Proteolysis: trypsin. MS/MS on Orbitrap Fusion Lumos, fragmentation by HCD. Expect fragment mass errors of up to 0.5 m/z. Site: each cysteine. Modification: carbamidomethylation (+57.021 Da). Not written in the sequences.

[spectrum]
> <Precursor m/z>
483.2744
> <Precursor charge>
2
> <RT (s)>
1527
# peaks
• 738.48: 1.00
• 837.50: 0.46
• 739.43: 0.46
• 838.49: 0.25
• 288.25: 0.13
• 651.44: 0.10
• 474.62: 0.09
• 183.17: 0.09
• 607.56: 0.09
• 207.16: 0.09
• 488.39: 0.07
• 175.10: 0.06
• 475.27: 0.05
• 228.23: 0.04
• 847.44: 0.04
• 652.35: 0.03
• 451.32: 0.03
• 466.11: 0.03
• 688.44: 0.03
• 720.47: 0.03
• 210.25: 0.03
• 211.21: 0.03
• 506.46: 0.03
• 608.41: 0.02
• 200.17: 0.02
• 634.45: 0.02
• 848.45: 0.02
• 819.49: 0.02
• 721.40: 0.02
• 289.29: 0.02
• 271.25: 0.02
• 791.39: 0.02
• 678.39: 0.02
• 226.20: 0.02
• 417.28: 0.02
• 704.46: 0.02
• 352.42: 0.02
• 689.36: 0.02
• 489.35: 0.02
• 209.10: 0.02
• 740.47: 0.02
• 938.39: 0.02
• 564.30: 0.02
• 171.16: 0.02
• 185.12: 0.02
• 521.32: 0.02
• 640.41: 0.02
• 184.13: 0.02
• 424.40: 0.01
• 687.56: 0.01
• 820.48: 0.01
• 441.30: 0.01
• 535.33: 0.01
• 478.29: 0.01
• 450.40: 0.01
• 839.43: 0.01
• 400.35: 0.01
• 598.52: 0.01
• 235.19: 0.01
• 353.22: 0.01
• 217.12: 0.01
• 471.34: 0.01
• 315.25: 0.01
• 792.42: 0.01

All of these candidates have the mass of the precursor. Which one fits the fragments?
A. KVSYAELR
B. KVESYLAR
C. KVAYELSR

The answer is A, KVSYAELR. Matched b and y ions: 12 for A, 7 for B and 7 for C.

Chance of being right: 99%
Peak identities: y1 = 175.10 | a2 = 200.17 | b2-H2O = 210.25 | b2 = 228.23 | y2-NH3 = 271.25 | y2 = 288.25 | parent-H2O++ = 474.62 | y4 = 488.39 | y4 isotope = 489.35 | y5-NH3 = 634.45 | y5 = 651.44 | y5 isotope = 652.35 | y6-H2O = 720.47 | y6 = 738.48 | y6 isotope = 739.43 | b7 = 791.39 | b7 isotope = 792.42 | y7-H2O = 819.49 | y7 = 837.50 | y7 isotope = 838.49